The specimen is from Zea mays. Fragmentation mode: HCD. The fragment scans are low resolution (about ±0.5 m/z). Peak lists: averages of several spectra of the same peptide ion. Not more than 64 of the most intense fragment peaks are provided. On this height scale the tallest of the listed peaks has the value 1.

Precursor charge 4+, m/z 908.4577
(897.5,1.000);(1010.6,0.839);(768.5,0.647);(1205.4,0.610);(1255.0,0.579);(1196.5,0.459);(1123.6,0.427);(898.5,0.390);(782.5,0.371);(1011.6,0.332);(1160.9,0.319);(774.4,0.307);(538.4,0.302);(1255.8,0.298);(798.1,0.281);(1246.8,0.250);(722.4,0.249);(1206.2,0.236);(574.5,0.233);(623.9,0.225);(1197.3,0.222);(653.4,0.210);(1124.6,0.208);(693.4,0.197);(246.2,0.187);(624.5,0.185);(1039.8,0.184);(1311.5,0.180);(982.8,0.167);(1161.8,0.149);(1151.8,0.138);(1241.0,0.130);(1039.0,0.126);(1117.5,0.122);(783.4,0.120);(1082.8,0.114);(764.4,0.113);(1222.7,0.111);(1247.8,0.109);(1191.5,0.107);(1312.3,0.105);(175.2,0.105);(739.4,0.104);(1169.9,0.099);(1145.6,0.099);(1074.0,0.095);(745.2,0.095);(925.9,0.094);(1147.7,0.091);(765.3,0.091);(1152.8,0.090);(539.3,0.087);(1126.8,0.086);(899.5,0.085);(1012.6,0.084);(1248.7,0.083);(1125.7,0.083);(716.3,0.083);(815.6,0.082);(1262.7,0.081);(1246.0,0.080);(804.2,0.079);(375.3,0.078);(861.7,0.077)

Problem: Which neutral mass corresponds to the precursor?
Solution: 3629.802 Da. Working: subtract the proton mass 1.00728 from the m/z, then multiply by 4.

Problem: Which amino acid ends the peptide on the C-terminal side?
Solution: Arginine, i.e. R.

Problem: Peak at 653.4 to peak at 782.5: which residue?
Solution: The gap equals 129.1 and corresponds to glutamate (E), which has a residue mass of 129.0.

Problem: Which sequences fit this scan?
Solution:
1) GLAWLHHGFQVPQIHQNLSSSAVLLDEDYEAR (99%)

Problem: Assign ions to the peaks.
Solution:
897.5 → y(7)+
1010.6 → y(8)+
1205.4 → b(22)++
1255.0 → b(23)++
1196.5 → b(22)-H2O++
1123.6 → y(9)+
898.5 → y(7)+ iso1
782.5 → y(6)+
1011.6 → y(8)+ iso1
1160.9 → b(21)-H2O++
538.4 → y(4)+
1246.8 → b(11)+
722.4 → b(19)+++
574.5 → b(10)++
623.9 → b(11)++
653.4 → y(5)+
1124.6 → y(9)+ iso1
693.4 → b(18)+++
246.2 → y(2)+
1311.5 → b(24)++
982.8 → b(17)++
783.4 → y(6)+ iso1
1082.8 → b(19)++
764.4 → y(6)-H2O+
1222.7 → y(10)+
1247.8 → b(11)+ iso1
175.2 → y(1)+
1169.9 → b(21)++
925.9 → b(16)++
1147.7 → b(10)+
539.3 → y(4)+ iso1
815.6 → b(7)+
804.2 → b(22)+++
375.3 → y(3)+
861.7 → b(15)++